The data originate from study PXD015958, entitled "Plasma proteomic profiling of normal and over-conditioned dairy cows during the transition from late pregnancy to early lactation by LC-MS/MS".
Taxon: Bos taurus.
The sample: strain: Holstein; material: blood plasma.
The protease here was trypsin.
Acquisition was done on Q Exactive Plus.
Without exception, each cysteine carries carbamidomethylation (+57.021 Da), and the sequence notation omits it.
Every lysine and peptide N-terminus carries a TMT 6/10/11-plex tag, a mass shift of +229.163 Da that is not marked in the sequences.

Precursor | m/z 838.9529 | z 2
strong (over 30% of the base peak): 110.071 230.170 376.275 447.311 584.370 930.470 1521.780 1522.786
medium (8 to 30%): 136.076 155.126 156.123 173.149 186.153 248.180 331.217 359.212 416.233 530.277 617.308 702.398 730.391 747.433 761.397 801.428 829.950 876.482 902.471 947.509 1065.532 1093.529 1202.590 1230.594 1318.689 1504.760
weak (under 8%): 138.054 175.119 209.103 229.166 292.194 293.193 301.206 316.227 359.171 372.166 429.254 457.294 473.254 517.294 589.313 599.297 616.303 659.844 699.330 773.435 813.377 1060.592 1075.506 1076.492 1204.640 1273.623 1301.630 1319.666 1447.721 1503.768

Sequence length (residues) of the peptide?
It has 12 residues.

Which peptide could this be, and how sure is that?
EGGGSLAEYHAK, 99%

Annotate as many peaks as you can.
immonium H (110.071) | immonium Y (136.076) | int. HA (209.103) | tag ion (230.170) | a1 (331.217) | b1 (359.212) | int. YHA (372.166) | y1 (376.275) | b2 (416.233) | y2 (447.311) | b3 (473.254) | b4 (530.277) | y3 (584.370) | a5 (589.313) | b5-H2O (599.297) | b5 (617.308) | y11 2+ (659.844) | a6 (702.398) | b6 (730.391) | y4 (747.433) | a7 (773.435) | b7 (801.428) | parent-H2O 2+ (829.950) | y5 (876.482) | a8 (902.471) | b8 (930.470) | y6 (947.509) | y7 (1060.592) | a9 (1065.532) | b9 (1093.529) | a10 (1202.590) | y9 (1204.640) | b10 (1230.594) | b11 (1301.630) | y11 (1318.689)